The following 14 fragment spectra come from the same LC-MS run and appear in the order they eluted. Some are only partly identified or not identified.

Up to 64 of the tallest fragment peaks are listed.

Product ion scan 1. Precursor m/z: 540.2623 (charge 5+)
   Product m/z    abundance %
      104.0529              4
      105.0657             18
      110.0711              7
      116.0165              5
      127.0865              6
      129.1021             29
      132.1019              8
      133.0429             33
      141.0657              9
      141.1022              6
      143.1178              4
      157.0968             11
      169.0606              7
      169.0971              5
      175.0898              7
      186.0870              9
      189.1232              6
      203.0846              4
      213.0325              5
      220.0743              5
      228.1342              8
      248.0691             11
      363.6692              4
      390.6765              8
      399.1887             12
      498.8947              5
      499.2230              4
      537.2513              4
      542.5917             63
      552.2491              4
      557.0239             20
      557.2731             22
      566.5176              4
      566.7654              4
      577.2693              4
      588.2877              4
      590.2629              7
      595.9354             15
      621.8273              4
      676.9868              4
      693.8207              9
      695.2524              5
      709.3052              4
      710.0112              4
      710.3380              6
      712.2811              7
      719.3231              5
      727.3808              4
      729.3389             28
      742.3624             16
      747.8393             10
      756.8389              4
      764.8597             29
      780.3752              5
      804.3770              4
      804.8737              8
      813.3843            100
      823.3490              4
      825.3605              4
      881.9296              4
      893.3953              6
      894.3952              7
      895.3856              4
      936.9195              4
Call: GVAMNPVEHPHGGGN(deam)HQHIGHASTVR (0.80)
Peak annotations:
727.3808 y7
621.8273 y11(2+)
881.9296 y17(2+)
588.2877 y17(3+)
676.9868 y19(3+)
710.0112 y20(3+)
742.3624 y21(3+)
780.3752 y22(3+)
157.0968 b2
228.1342 b3
719.3231 b15-H2O(2+)
129.1021 a2
104.0529 M immonium
110.0711 H immonium

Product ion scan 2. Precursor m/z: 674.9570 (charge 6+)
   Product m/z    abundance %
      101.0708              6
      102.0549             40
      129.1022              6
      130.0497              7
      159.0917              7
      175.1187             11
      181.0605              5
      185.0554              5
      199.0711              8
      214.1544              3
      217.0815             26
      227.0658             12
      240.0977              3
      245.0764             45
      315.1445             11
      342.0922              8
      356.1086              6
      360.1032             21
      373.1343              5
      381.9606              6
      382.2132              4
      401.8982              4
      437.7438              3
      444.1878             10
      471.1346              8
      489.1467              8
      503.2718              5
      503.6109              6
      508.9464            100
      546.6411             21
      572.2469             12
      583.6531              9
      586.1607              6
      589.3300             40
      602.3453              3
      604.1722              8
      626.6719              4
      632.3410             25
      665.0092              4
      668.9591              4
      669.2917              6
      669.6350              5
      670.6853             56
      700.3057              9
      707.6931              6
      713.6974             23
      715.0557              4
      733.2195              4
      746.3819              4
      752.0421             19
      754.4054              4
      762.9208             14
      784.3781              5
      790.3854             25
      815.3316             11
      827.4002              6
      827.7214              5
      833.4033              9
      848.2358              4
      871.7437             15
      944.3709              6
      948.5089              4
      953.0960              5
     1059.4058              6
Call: WQEQQDEDEDEDEDDEDEQIPSHP(ox)PRRPSHGKR (0.20); WQEQQDEDEDEDEDDEDEQIPSHPP(ox)RRPSHGKR (0.20); WQEQQDEDEDEDEDDEDEQIPSHPPRRP(ox)SHGKR (0.20); WQEQQDEDEDEDEDDEDEQIPSHPPRRPSH(ox)GKR (0.10)
Positional isomers that this scan does not fully resolve.
Peak annotations for the first candidate:
175.1187 y1
602.3453 y10(2+)
401.8982 y10(3+)
762.9208 y13(2+)
508.9464 y13(3+)
546.6411 y14(3+)
589.3300 y15(3+)
632.3410 y16(3+)
670.6853 y17(3+)
713.6974 y18(3+)
752.0421 y19(3+)
790.3854 y20(3+)
833.4033 y21(3+)
871.7437 y22(3+)
953.0960 y24(3+)
315.1445 b2
444.1878 b3
572.2469 b4
700.3057 b5
815.3316 b6
944.3709 b7
1059.4058 b8
754.4054 y13-NH3(2+)
217.0815 int. DE-CO
227.0658 int. DE-H2O
245.0764 int. DE
342.0922 int. DED-H2O
360.1032 int. DED
373.1343 int. QDE
489.1467 int. DEDE
101.0708 Q immonium
102.0549 E immonium
159.0917 W immonium

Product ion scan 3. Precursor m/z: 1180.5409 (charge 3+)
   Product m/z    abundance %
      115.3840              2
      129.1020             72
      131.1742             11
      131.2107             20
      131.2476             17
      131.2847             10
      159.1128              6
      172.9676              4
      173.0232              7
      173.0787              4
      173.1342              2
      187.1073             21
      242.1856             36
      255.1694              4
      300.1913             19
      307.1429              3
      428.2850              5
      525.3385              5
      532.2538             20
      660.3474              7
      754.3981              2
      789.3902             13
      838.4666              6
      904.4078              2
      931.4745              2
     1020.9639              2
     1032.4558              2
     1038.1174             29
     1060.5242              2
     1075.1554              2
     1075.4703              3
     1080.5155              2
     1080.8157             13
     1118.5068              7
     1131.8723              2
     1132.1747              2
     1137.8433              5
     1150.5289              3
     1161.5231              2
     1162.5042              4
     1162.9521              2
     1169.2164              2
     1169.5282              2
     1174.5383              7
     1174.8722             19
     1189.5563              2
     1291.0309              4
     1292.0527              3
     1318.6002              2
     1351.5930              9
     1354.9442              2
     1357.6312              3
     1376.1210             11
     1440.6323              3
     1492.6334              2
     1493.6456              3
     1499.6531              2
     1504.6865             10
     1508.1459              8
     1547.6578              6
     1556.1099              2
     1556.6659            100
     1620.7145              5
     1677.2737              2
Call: SVIKPPTDEQQQRPQEEEEEEEDEKPQC(cam)K (0.99)
Matched intensity: 71%
Termini: one end was not made by the enzyme
Peak annotations:
307.1429 y2
532.2538 y4
660.3474 y5
789.3902 y6
1162.5042 y9
1508.1459 y24(2+)
1556.6659 y25(2+)
1620.7145 y26(2+)
1080.8157 y26(3+)
1118.5068 y27(3+)
187.1073 b2
300.1913 b3
428.2850 b4
525.3385 b5
838.4666 b8
754.3981 b13(2+)
931.4745 b16(2+)
1060.5242 b18(2+)
1189.5563 b20(2+)
1318.6002 b22(2+)
1376.1210 b23(2+)
1440.6323 b24(2+)
1504.6865 b25(2+)
129.1020 y1-H2O
1547.6578 y25-H2O(2+)
159.1128 a2
1174.5383 parent-H2O(3+)
1174.8722 parent-NH3(3+)
242.1856 int. IK

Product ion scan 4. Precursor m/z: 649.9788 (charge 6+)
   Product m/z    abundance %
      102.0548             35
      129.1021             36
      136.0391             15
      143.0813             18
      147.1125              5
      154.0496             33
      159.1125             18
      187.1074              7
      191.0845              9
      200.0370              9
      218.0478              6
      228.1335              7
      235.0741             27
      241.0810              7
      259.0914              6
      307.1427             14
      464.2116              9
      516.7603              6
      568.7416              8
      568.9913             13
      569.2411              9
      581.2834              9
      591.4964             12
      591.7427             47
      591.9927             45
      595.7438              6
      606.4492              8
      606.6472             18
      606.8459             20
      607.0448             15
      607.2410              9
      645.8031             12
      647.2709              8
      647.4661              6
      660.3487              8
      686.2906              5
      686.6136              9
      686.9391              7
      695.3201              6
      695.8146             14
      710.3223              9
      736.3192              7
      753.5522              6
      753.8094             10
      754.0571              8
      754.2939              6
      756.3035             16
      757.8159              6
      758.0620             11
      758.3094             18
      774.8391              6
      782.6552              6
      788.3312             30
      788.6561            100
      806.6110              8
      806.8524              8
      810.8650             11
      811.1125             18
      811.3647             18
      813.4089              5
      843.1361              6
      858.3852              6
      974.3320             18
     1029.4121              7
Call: GGLSVIKPPTDEQQQRPQEEEEEEEDEKPQCKGK (0.90)
Matched intensity: 16%
Peak annotations:
147.1125 y1
660.3487 y6
516.7603 y9(2+)
581.2834 y10(2+)
645.8031 y11(2+)
710.3223 y12(2+)
774.8391 y13(2+)
858.3852 y21(3+)
228.1335 b3
129.1021 y1-H2O
187.1074 y2-NH3
102.0548 E immonium

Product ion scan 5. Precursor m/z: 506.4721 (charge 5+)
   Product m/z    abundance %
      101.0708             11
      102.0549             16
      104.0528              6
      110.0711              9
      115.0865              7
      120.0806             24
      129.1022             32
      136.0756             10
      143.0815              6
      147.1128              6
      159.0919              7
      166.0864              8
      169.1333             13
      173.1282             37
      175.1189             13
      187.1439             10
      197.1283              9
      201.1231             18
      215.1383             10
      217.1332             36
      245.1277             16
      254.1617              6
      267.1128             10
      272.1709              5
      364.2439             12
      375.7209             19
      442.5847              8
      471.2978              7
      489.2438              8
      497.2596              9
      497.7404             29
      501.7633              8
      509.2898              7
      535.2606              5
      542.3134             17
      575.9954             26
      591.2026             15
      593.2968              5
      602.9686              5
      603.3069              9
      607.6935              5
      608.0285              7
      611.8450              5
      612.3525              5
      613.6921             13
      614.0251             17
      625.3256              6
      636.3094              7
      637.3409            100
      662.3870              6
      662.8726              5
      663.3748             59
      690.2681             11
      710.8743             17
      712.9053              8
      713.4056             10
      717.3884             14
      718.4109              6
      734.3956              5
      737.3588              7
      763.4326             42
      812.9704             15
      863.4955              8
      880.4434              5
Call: AAM(ox)EN(deam)GVLTVTVPKEEDKKPQVK (0.90)
Matched intensity: 40%
Peak annotations:
147.1128 y1
471.2978 y4
364.2439 y6(2+)
663.3748 y11(2+)
442.5847 y11(3+)
712.9053 y12(2+)
763.4326 y13(2+)
509.2898 y13(3+)
812.9704 y14(2+)
542.3134 y14(3+)
863.4955 y15(2+)
575.9954 y15(3+)
613.6921 y16(3+)
143.0815 b2
591.2026 b6
690.2681 b7
129.1022 y1-H2O
115.0865 a2
101.0708 Q immonium
102.0549 E immonium
104.0528 M immonium
614.0251 y16(3+) 13C
713.4056 y12(2+) 13C

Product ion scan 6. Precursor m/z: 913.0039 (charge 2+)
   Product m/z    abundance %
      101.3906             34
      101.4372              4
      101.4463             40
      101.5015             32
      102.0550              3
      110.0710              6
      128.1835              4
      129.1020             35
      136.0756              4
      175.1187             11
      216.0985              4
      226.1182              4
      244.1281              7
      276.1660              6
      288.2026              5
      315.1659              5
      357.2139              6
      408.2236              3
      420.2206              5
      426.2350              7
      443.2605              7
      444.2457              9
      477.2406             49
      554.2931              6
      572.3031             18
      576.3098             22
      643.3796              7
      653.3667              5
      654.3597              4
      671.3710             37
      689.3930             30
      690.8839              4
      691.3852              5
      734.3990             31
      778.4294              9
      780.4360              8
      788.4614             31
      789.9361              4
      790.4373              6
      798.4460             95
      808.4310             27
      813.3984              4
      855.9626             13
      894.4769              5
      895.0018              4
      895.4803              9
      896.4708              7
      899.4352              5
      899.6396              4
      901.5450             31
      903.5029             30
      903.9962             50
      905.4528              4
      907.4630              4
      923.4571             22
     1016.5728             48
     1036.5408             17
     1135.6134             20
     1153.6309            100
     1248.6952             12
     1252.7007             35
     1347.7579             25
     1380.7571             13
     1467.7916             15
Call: IDKSQVHEVVLVGGSTR selected as M+1 (0.99)
Matched intensity: 75%
Peak annotations:
175.1187 y1
276.1660 y2
420.2206 y4
477.2406 y5
576.3098 y6
689.3930 y7
788.4614 y8
1016.5728 y10
1153.6309 y11
1252.7007 y12
1380.7571 y13
690.8839 y13(2+)
1467.7916 y14
734.3990 y14(2+)
798.4460 y15(2+)
855.9626 y16(2+)
357.2139 b3
444.2457 b4
572.3031 b5
671.3710 b6
808.4310 b7
1036.5408 b9
1135.6134 b10
1248.6952 b11
1347.7579 b12
789.9361 y15-NH3(2+)
426.2350 b4-H2O
554.2931 b5-H2O
653.3667 b6-H2O
643.3796 a6
780.4360 a7
903.5029 parent-H2O(2+)
903.9962 parent-NH3(2+)
216.0985 int. SQ
244.1281 int. DK
315.1659 int. SQV
443.2605 int. KSQV
102.0550 E immonium
110.0710 H immonium
691.3852 y13(2+) 13C
790.4373 y15-NH3(2+) 13C

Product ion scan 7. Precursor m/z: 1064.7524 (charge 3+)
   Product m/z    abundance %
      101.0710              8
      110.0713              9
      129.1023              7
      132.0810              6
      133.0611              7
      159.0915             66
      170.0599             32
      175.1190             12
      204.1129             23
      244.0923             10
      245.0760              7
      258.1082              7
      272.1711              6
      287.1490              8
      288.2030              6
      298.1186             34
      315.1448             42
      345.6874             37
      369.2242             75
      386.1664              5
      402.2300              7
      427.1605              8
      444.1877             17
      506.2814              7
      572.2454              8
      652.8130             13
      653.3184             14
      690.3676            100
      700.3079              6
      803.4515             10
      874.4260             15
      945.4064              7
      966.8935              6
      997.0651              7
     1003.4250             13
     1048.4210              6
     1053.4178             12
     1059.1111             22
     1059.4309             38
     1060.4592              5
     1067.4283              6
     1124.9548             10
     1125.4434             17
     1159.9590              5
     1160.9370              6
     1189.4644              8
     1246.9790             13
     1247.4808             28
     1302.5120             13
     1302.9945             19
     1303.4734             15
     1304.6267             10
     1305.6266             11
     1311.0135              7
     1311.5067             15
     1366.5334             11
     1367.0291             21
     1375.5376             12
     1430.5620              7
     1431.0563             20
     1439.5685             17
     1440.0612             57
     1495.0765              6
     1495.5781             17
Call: WQEQQDEDEDE(-h2o)DEDDEDEQIPSHPPR (0.20); WQEQQDEDEDEDE(-h2o)DDEDEQIPSHPPR (0.20); WQEQQDEDEDED(-h2o)EDDEDEQIPSHPPR (0.15); WQEQQDEDEDEDED(-h2o)DEDEQIPSHPPR (0.15)
Positional isomers that this scan does not fully resolve.
Peak annotations for the first candidate:
175.1190 y1
272.1711 y2
369.2242 y3
506.2814 y4
690.3676 y6
345.6874 y6(2+)
803.4515 y7
402.2300 y7(2+)
1304.6267 y11
652.8130 y11(2+)
1067.4283 y18(2+)
1189.4644 y20(2+)
1246.9790 y21(2+)
1311.0135 y22(2+)
1439.5685 y24(2+)
315.1448 b2
444.1877 b3
572.2454 b4
700.3079 b5
1303.4734 b10
1366.5334 y23-NH3(2+)
1430.5620 y24-H2O(2+)
1431.0563 y24-NH3(2+)
1495.0765 y25-NH3(2+)
298.1186 b2-NH3
427.1605 b3-NH3
287.1490 a2
244.0923 int. QD
245.0760 int. DE
258.1082 int. QE
386.1664 int. QEQ
101.0710 Q immonium
110.0713 H immonium
159.0915 W immonium
653.3184 y11(2+) 13C
1247.4808 y21(2+) 13C
1305.6266 y11 13C
1311.5067 y22(2+) 13C
1367.0291 y23-NH3(2+) 13C
1440.0612 y24(2+) 13C
1495.5781 y25-NH3(2+) 13C

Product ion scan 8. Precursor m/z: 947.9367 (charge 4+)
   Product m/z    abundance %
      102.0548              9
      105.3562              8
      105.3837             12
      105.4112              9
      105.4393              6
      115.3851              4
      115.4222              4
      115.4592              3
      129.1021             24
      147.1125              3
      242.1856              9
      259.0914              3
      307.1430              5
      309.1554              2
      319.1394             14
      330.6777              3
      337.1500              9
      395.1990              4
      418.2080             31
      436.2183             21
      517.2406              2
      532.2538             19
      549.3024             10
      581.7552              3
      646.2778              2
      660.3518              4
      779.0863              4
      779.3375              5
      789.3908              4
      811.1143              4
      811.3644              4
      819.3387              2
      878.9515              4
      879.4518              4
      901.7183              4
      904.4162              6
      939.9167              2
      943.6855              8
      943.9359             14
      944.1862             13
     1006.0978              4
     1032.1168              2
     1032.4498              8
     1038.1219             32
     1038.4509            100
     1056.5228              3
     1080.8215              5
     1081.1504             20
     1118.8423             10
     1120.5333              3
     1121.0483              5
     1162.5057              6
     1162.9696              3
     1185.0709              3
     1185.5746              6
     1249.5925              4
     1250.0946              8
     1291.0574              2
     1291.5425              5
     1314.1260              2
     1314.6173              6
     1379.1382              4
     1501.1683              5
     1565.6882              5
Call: unidentified

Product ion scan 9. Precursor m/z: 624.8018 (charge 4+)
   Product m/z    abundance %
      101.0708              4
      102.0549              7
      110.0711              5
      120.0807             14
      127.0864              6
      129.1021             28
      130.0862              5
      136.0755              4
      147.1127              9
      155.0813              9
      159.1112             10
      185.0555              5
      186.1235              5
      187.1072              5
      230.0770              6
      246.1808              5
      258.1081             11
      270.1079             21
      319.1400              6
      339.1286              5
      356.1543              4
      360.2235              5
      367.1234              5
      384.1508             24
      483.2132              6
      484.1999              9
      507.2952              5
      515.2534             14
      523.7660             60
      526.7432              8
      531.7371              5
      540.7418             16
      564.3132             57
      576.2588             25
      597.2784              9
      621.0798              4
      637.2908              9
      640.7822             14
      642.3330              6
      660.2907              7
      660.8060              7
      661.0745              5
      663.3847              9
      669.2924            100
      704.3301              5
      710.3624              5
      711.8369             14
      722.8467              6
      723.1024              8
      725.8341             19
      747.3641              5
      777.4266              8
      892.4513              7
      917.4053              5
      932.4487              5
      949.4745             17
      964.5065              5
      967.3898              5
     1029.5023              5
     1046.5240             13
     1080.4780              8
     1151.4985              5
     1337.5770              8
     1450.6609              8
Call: SVEM(ox)HHEALTEGLPGDNVGFNVK (0.70)
Peak annotations:
147.1127 y1
246.1808 y2
360.2235 y3
507.2952 y4
564.3132 y5
663.3847 y6
777.4266 y7
892.4513 y8
949.4745 y9
1046.5240 y10
523.7660 y10(2+)
187.1072 b2
576.2588 b10(2+)
640.7822 b11(2+)
1337.5770 b12
669.2924 b12(2+)
1450.6609 b13
725.8341 b13(2+)
917.4053 b17(2+)
129.1021 y1-H2O
130.0862 y1-NH3
932.4487 y9-NH3
1029.5023 y10-NH3
515.2534 y10-NH3(2+)
660.2907 b12-H2O(2+)
159.1112 a2
127.0864 int. PG-CO
155.0813 int. PG
230.0770 int. DN
270.1079 int. PGD
319.1400 int. GFN
384.1508 int. PGDN
102.0549 E immonium
110.0711 H immonium
120.0807 F immonium

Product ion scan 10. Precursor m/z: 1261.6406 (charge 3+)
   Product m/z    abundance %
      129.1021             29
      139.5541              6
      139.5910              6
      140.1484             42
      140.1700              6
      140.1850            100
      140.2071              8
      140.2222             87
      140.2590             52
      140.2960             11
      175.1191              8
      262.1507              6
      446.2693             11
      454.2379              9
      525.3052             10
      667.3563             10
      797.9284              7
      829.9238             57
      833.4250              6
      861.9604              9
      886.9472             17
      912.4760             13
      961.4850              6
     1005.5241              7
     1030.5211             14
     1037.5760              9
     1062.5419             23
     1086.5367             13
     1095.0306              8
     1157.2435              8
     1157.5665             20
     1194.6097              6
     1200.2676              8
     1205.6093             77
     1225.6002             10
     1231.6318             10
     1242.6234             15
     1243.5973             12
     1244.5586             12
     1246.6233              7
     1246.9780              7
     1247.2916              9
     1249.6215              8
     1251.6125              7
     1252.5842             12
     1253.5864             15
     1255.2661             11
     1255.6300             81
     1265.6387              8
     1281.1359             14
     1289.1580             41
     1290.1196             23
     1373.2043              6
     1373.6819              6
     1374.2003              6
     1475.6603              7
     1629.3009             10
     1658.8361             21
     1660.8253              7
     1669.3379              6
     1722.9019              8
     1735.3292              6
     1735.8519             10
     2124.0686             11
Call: SGESELEIPIAIRPTSETVM(ox)YPYYSKWIRGHR selected as M+1 (0.35); SGESELEIPIAIRPTSETVMYPYYSKW(ox)IRGHR selected as M+1 (0.15)
Positional isomers that this scan does not fully resolve.
Peak annotations for the first candidate:
175.1191 y1
525.3052 y4
886.9472 y13(2+)
1095.0306 y17(2+)
1005.5241 b19(2+)
1629.3009 b28(2+)
1735.8519 b30(2+)
1086.5367 y17-NH3(2+)
1255.6300 parent-NH3(3+)

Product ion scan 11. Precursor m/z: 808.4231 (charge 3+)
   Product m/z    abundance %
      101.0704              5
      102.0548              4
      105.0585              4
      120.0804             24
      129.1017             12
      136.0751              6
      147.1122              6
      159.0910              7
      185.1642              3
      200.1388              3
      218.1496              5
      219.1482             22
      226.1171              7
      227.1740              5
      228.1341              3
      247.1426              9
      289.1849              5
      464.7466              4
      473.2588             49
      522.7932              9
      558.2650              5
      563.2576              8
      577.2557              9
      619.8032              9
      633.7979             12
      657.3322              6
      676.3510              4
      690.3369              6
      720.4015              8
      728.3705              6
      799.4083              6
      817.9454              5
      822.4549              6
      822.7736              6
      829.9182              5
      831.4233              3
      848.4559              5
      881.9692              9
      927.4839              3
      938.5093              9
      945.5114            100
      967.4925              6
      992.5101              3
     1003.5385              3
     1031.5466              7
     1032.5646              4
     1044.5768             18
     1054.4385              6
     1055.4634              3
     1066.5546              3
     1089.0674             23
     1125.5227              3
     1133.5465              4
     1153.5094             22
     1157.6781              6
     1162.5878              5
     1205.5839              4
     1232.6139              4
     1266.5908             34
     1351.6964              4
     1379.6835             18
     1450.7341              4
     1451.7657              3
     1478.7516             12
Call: VFDGELQEGGVLIVPQNFAVAAK with a sodium ion in place of a proton (+21.982 Da); the site is not settled (0.90)
Peak annotations:
147.1122 y1
218.1496 y2
289.1849 y3
720.4015 y7
848.4559 y8
945.5114 y9
473.2588 y9(2+)
1044.5768 y10
522.7932 y10(2+)
1157.6781 y11
817.9454 y16(2+)
881.9692 y17(2+)
938.5093 y18(2+)
1031.5466 y20(2+)
1089.0674 y21(2+)
1162.5878 y22(2+)
247.1426 b2
1054.4385 b10
1153.5094 b11
1266.5908 b12
1379.6835 b13
1478.7516 b14
129.1017 y1-H2O
200.1388 y2-H2O
831.4233 y8-NH3
464.7466 y9-NH3(2+)
219.1482 a2
226.1171 int. PQ
227.1740 int. LI
558.2650 int. PQNFA
657.3322 int. PQNFAV
101.0704 Q immonium
102.0548 E immonium
120.0804 F immonium

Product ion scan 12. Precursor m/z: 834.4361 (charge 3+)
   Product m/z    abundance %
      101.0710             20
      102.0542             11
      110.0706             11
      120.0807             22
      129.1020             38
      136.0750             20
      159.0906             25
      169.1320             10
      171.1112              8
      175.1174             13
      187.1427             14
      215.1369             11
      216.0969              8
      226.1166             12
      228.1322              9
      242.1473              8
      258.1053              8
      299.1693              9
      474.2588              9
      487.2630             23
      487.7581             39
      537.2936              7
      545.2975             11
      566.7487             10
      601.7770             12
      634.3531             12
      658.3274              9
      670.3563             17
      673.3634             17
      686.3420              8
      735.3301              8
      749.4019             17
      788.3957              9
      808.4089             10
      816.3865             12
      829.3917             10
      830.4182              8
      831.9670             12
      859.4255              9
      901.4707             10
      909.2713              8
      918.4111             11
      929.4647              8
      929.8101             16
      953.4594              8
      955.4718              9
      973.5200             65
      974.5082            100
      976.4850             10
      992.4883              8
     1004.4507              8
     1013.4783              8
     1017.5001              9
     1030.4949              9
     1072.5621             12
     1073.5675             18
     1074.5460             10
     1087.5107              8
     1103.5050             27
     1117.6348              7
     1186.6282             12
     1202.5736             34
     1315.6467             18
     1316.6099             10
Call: VFDGELQEGQVLIVPQN(deam)FAVAAR (0.80)
Peak annotations:
175.1174 y1
749.4019 y7
974.5082 y9
487.7581 y9(2+)
1073.5675 y10
537.2936 y10(2+)
918.4111 b8
1103.5050 b10
1202.5736 b11
1315.6467 b12
101.0710 Q immonium
102.0542 E immonium
120.0807 F immonium

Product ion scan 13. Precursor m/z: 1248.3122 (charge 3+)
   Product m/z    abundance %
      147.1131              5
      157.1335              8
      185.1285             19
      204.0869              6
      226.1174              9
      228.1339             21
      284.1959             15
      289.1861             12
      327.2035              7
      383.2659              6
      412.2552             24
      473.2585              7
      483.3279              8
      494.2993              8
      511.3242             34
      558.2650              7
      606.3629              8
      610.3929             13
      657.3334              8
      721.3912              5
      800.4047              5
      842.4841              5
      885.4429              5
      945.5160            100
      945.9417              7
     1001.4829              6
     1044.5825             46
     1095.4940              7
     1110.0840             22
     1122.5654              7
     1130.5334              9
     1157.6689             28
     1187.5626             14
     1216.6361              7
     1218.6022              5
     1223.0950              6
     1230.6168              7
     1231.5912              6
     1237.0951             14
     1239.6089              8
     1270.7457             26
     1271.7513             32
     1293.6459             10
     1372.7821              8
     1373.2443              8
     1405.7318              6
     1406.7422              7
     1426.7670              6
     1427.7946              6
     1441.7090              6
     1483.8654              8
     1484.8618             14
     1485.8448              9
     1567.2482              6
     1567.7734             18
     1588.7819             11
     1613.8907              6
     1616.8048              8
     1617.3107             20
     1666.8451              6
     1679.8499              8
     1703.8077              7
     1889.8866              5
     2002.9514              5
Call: ALVQVVN(deam)C(cam)N(deam)GERVFDGELQEGGVLIVPQNFAVAAK (0.99)
Matched intensity: 75%
Peak annotations:
147.1131 y1
289.1861 y3
606.3629 y6
945.5160 y9
473.2585 y9(2+)
1044.5825 y10
1157.6689 y11
1270.7457 y12
1483.8654 y15
1567.2482 y29(2+)
1616.8048 y30(2+)
185.1285 b2
284.1959 b3
412.2552 b4
511.3242 b5
610.3929 b6
885.4429 b8
1441.7090 b13
1588.7819 b14
1703.8077 b15
1889.8866 b17
2002.9514 b18
1130.5334 b20(2+)
1187.5626 b22(2+)
1237.0951 b23(2+)
1293.6459 b24(2+)
494.2993 b5-NH3
157.1335 a2
483.3279 a5
226.1174 int. PQ
228.1339 int. VQ
327.2035 int. VQV
383.2659 int. GVLI
558.2650 int. PQNFA
657.3334 int. PQNFAV
1271.7513 y12 13C
1484.8618 y15 13C
1617.3107 y30(2+) 13C

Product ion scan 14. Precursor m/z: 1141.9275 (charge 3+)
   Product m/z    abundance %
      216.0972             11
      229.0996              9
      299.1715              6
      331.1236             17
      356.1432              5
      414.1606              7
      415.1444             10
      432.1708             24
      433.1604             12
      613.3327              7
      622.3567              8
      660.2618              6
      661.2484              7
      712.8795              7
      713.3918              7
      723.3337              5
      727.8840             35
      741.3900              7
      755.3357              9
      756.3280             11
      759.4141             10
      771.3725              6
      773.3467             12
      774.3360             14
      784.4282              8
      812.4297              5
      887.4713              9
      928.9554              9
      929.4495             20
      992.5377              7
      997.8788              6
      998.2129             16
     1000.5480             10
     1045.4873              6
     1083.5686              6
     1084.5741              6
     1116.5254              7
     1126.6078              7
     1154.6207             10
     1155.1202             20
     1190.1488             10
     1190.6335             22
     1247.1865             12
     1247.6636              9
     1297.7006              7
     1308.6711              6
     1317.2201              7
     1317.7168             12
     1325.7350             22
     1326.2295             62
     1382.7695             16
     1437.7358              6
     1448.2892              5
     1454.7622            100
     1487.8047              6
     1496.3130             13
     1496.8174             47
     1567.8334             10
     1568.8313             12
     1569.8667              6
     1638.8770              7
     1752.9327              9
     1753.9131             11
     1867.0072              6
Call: TNDTPMIGTLAGANSLLN(deam)ALPEEVIQHTFNLK (0.45); TNDTPMIGTLAGAN(deam)SLLNALPEEVIQHTFNLK (0.30)
Positional isomers that this scan does not fully resolve.
Peak annotations for the first candidate:
622.3567 y5
759.4141 y6
887.4713 y7
1000.5480 y8
1454.7622 y12
727.8840 y12(2+)
1567.8334 y13
784.4282 y13(2+)
1638.8770 y14
1753.9131 y15
1867.0072 y16
1126.6078 y20(2+)
1155.1202 y21(2+)
1190.6335 y22(2+)
1247.1865 y23(2+)
1297.7006 y24(2+)
1326.2295 y25(2+)
1382.7695 y26(2+)
1448.2892 y27(2+)
1496.8174 y28(2+)
216.0972 b2
331.1236 b3
432.1708 b4
660.2618 b6
773.3467 b7
741.3900 y6-H2O
1437.7358 y12-NH3
1317.2201 y25-H2O(2+)
1317.7168 y25-NH3(2+)
1487.8047 y28-H2O(2+)
414.1606 b4-H2O
415.1444 b4-NH3
755.3357 b7-H2O
756.3280 b7-NH3
229.0996 int. PM
356.1432 int. PEE
1568.8313 y13 13C

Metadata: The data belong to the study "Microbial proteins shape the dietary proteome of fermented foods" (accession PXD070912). Metaproteomic survey of 17 fermented foods, each analysed in triplicate, to measure how much microbial protein contributes to the food proteome. This subset holds three tempeh runs. The protease used was trypsin. Spectra were recorded on Orbitrap Exploris 480 using HCD fragmentation.